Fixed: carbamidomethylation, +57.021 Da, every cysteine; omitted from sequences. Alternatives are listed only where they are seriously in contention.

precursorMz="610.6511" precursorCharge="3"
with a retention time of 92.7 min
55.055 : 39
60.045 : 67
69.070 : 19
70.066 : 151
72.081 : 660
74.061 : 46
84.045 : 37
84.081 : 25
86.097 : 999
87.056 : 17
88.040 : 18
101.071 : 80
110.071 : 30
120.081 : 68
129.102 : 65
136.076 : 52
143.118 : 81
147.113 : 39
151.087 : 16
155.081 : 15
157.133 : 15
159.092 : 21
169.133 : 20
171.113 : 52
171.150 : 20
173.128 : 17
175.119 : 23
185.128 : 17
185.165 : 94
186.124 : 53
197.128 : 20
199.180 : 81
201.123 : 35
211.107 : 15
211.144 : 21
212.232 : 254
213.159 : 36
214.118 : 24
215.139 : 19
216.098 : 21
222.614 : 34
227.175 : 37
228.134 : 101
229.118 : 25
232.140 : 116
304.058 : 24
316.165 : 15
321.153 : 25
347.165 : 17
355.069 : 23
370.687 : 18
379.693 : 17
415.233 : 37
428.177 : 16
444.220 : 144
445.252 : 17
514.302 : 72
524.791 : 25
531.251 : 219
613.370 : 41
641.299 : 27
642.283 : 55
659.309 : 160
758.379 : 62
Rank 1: VPFAVVGSDSIVQSPDGR
Assignment confidence: very high, 99%
Mods: none
Precursor mass error: -0.2 ppm
Cleavages seen: 11 of 17
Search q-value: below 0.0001
From protein: Septin ring protein (CNAG_05925, J9VUF2)
Order taken from the database: V1-P2, F3-A4, G7-I11
Annotated peaks:
55.055 : 39 ?
60.045 : 67 S immonium
69.070 : 19 ?
70.066 : 151 P immonium
72.081 : 660 V immonium
74.061 : 46 ?
84.045 : 37 Q-NH3 immonium
84.081 : 25 ?
86.097 : 999 L/I immonium
87.056 : 17 ?
88.040 : 18 D immonium
101.071 : 80 Q immonium
110.071 : 30 ?
120.081 : 68 F immonium
129.102 : 65 ?
136.076 : 52 ?
143.118 : 81 int(AV-CO)
147.113 : 39 ?
151.087 : 16 ?
155.081 : 15 ?
157.133 : 15 ?
159.092 : 21 ?
169.133 : 20 a2
171.113 : 52 int(AV)
171.150 : 20 ?
173.128 : 17 int(SI-CO)
175.119 : 23 y1
185.128 : 17 ?
185.165 : 94 int(IV-CO)
186.124 : 53 ?
197.128 : 20 b2
199.180 : 81 ?
201.123 : 35 int(SI)
211.107 : 15 ?
211.144 : 21 ?
212.232 : 254 ?
213.159 : 36 int(IV)
214.118 : 24 ?
215.139 : 19 ?
216.098 : 21 int(QS)
222.614 : 34 y4++
227.175 : 37 ?
228.134 : 101 int(VQ)
229.118 : 25 ?
232.140 : 116 y2
304.058 : 24 ?
316.165 : 15 int(PFA)
321.153 : 25 y6-H2O++
347.165 : 17 y3
355.069 : 23 ?
370.687 : 18 y7-H2O++
379.693 : 17 y7++
415.233 : 37 b4
428.177 : 16 int(QSPD)
444.220 : 144 y4
445.252 : 17 ?
514.302 : 72 b5
524.791 : 25 ?
531.251 : 219 y5
613.370 : 41 b6
641.299 : 27 y6-H2O
642.283 : 55 y6-NH3
659.309 : 160 y6
758.379 : 62 y7

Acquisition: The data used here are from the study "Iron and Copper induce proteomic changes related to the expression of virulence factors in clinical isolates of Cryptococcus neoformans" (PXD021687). Source species: Cryptococcus neoformans VNI. The study asks how combined iron and copper exposure changes the cytoplasmic proteome of two clinical isolates of Cryptococcus neoformans var. grubii VNI with high and low pathogenicity. Each isolate was grown in minimal medium with or without 50 µM iron plus 500 µM copper, in four biological replicates, and the conditions were compared by label-free quantitative proteomics. Sample conditions: strain: clinical isolate 2807 (VNI); material: cytoplasmic protein extract of yeast cells; medium: minimal medium. The protease here was trypsin. MS instrument: Q Exactive HF.